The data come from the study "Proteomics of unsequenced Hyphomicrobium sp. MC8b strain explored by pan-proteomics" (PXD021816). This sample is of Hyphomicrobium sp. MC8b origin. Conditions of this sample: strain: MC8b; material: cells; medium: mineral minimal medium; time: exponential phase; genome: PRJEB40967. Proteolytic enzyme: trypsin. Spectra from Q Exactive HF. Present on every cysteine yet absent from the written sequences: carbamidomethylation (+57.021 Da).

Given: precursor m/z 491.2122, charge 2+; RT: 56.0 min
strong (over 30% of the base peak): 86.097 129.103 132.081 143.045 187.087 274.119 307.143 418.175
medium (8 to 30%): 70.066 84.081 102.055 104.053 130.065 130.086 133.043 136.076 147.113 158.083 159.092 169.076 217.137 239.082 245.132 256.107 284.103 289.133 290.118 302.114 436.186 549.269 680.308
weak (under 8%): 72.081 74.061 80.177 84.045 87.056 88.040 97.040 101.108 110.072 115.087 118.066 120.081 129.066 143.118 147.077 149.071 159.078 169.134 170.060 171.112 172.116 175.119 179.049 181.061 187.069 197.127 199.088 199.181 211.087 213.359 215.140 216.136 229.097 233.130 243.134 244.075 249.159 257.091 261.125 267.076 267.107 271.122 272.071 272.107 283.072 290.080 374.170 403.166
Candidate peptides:
- DWMLECK (98%)
Mods: only the fixed ones
Formula: C42H64N10O13S2
Mass error: +0.3 ppm
Share of listed intensity explained: 63%
Bond coverage: 5 of 6
Order not shown by the fragments: D1-W2
Ion assignments: 84.05 immonium E-H2O, 84.08 immonium K-NH3, 86.10 immonium L/I, 88.04 a1+, 101.11 immonium K, 102.06 immonium E, 104.05 immonium M, 129.10 y1-H2O+, 130.09 y1-NH3+, 133.04 immonium C(cam), 147.11 y1+, 159.09 immonium W, 215.14 internal-LE-CO, 217.14 internal-ML-CO, 243.13 internal-LE, 245.13 internal-ML, 272.07 internal-EC-H2O, 274.12 a2+, 284.10 b2-H2O+, 289.13 y2-H2O+, 290.08 internal-EC, 290.12 y2-NH3+, 302.11 b2+, 307.14 y2+, 403.17 internal-LEC, 418.18 y3-H2O+, 436.19 y3+, 549.27 y4+, 680.31 y5+